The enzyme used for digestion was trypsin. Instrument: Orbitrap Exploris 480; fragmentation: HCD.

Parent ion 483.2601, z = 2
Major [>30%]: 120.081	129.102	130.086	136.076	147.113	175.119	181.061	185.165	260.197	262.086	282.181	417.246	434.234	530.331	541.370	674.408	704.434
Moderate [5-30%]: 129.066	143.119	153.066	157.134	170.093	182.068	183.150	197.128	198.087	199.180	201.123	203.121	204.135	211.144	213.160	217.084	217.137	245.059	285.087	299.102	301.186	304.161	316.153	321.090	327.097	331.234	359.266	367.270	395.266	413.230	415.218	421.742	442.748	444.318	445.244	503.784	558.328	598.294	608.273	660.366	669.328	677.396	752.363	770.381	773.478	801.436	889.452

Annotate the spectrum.
147.113: y1, 260.197: y2, 331.234: y3, 444.318: y4, 541.370: y5, 704.434: y6, 262.086: b2, 129.102: y1-H2O, 130.086: y1-NH3, 198.087: b2-CH4SO, 245.059: b2-NH3, 282.181: PLA internal, 395.266: PLAI internal, 445.244: YPLA internal, 136.076: Y immonium

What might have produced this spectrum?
{"NM(+15.99)YPLAIK": "high"}
Probably co-isolated: GASRPEATFIIER [z=3] - 129.066: b2, 175.119: y1, 304.161: y2, 417.246: y3, 530.331: y4, 598.294: b6, 669.328: b7, 677.396: y5, 770.381: b8